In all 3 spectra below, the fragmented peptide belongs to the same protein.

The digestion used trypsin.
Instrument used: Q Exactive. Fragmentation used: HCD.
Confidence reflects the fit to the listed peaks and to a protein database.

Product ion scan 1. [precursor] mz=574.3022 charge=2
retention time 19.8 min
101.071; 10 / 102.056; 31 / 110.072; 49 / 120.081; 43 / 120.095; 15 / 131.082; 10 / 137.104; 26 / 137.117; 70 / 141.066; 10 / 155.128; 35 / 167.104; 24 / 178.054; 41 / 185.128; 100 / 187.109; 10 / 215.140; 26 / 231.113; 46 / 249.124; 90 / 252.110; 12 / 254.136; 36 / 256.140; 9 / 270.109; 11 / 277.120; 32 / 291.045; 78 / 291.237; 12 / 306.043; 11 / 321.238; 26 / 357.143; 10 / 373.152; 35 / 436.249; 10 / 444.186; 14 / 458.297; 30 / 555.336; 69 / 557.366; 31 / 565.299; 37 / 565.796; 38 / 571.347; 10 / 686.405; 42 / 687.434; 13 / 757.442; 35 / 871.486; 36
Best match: EFNAEVHR[Label:13C(6)15N(4)]K[Label:13C(6)15N(2)] 99%
Peak identities:
102.056 → a1
110.072 → immonium H
120.081 → immonium F
137.117 → y1-H2O
155.128 → y1
249.124 → a2
277.120 → b2
321.238 → y2
373.152 → b3-H2O
436.249 → y7++
444.186 → b4-H2O
458.297 → y3
557.366 → y4
565.299 → prec-H2O++
565.796 → prec-NH3++
686.405 → y5
757.442 → y6
871.486 → y7

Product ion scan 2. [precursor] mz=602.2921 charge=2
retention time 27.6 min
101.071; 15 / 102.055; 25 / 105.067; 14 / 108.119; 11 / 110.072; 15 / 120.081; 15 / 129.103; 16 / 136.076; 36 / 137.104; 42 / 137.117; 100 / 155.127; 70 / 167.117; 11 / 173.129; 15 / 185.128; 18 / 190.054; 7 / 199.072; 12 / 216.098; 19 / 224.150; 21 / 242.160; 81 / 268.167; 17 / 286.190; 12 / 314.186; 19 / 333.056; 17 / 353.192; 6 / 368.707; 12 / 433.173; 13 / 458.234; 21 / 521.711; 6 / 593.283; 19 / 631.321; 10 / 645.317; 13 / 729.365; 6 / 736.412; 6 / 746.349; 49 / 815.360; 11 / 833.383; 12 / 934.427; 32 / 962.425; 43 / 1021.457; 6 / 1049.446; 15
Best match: R[Label:13C(6)15N(4)]FPGYDSESK[Label:13C(6)15N(2)] 99%
Peak identities:
102.055 → immonium E
120.081 → immonium F
136.076 → immonium Y
137.117 → y1-H2O
155.127 → y1
224.150 → y2-H2O
242.160 → y2
286.190 → a2
314.186 → b2
353.192 → y3-H2O
433.173 → internal PGYD
458.234 → y4
593.283 → prec-H2O++
631.321 → b5
746.349 → b6
833.383 → b7
934.427 → a8
962.425 → b8

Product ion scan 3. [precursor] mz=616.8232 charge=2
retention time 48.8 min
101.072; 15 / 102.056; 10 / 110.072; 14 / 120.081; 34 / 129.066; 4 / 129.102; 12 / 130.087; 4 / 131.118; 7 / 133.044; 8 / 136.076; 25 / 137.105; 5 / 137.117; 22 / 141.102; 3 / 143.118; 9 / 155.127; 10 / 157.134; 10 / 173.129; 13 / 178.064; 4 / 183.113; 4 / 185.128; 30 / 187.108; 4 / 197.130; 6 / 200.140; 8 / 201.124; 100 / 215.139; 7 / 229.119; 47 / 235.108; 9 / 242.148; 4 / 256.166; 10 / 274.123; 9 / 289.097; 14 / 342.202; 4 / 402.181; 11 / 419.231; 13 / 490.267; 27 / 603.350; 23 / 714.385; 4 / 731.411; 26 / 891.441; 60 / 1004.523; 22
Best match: DIIC[Carbamidomethyl]QIAYAR[Label:13C(6)15N(4)] 99%
Peak identities:
101.072 → immonium Q
133.044 → immonium C(cam)
136.076 → immonium Y
185.128 → y1
201.124 → a2
229.119 → b2
235.108 → internal AY
242.148 → internal QI
256.166 → y2
274.123 → internal IC[Carbamidomethyl]
289.097 → internal C[Carbamidomethyl]Q
342.202 → b3
402.181 → internal IC[Carbamidomethyl]Q
419.231 → y3
490.267 → y4
603.350 → y5
714.385 → y6-NH3
731.411 → y6
891.441 → y7
1004.523 → y8

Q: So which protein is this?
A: Large ribosomal subunit protein uL18 (RPL5, P46777, Homo sapiens).

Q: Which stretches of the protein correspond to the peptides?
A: DIICQIAYAR (59-68), RFPGYDSESK (179-188), EFNAEVHRK (189-197).

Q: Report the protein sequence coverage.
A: Residue count: 29 covered of 297 total (10%).